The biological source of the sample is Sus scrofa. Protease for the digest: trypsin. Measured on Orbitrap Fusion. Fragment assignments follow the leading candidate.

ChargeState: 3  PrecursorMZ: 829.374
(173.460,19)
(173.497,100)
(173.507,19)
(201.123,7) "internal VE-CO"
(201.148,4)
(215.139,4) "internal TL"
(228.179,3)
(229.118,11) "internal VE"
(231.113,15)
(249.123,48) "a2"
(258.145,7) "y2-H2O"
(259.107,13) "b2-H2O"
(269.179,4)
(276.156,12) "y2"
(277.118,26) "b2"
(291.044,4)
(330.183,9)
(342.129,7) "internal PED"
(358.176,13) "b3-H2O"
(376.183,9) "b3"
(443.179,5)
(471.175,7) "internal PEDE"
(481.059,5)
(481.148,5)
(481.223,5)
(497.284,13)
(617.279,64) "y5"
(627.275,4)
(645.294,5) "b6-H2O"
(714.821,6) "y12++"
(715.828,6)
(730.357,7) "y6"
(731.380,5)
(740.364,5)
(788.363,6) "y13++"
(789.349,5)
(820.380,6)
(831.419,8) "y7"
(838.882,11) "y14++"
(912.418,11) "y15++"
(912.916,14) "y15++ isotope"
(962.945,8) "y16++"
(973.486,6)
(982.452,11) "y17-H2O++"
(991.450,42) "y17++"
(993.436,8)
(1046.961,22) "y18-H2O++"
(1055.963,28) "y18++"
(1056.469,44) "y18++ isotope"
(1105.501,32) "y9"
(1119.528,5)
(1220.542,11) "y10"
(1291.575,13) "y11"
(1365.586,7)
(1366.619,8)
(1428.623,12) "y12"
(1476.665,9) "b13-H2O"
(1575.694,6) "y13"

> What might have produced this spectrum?
EFVEGTFTFHADLC[Carboxymethyl]TLPEDEK
Confidence: high, 99%

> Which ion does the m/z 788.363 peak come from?
Identity of m/z 788.363: y13++ - the last 13 residues (FHADLCTLPEDEK), charge 2+.

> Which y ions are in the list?
y2, y5, y6, y7, y9, y10, y11, y12, y13, y14, y15, y16, y17 and y18.

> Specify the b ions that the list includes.
b2 and b3.

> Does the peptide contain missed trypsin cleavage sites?
None.